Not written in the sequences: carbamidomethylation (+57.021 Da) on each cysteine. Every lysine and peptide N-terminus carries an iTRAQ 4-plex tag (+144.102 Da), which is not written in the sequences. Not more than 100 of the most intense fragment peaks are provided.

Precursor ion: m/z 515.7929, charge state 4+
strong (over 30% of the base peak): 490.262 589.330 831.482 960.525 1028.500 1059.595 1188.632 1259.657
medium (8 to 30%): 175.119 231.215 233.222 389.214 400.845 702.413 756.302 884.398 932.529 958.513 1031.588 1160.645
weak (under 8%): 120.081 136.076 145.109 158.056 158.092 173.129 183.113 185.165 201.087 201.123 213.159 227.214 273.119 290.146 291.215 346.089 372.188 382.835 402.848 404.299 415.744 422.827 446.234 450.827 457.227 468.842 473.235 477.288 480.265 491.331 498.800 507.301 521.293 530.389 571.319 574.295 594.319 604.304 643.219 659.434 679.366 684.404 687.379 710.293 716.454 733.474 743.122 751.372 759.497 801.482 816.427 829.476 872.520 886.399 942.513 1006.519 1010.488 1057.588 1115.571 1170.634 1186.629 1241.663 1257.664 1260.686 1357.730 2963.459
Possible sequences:
1. LKEGDEVEAVIVTVDR (prob. 99%)
Mods: only the fixed ones
Chemical formula: C84[13C]6H154N22[15N]2O30
Intensity explained: 63%
Precursor neutral mass: 2059.142 Da
Residues the ladder does not order: L1-K2
Fragment ions: y1+ at 175.119, y2+ at 290.146, y3+ at 389.214, y4+ at 490.262, y5+ at 589.330, y6+ at 702.413, y7+ at 801.482, y8+ at 872.520, b2+ at 530.389, b3+ at 659.434, b4+ at 716.454, b5+ at 831.482, b6+ at 960.525, b7+ at 1059.595, b8+ at 1188.632, y1-NH3+ at 158.092, y2-NH3+ at 273.119, y3-NH3+ at 372.188, y4-NH3+ at 473.235, y5-H2O+ at 571.319, y6-H2O+ at 684.404, b6-H2O+ at 942.513, b7-H2O++ at 521.293, b8-H2O+ at 1170.634, b9-H2O+ at 1241.663, a6+ at 932.529, a8+ at 1160.645, internal-VT-CO at 173.129, internal-VT-H2O at 183.113, internal-VI-CO at 185.165, internal-EA at 201.087, internal-VT at 201.123, internal-VI at 213.159, internal-KEGD at 574.295, intact tag at 145.109

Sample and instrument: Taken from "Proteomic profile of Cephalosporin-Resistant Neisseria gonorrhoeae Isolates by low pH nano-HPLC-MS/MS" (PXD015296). Origin (species): Neisseria gonorrhoeae. Digestion: trypsin. Acquisition was done on Q Exactive.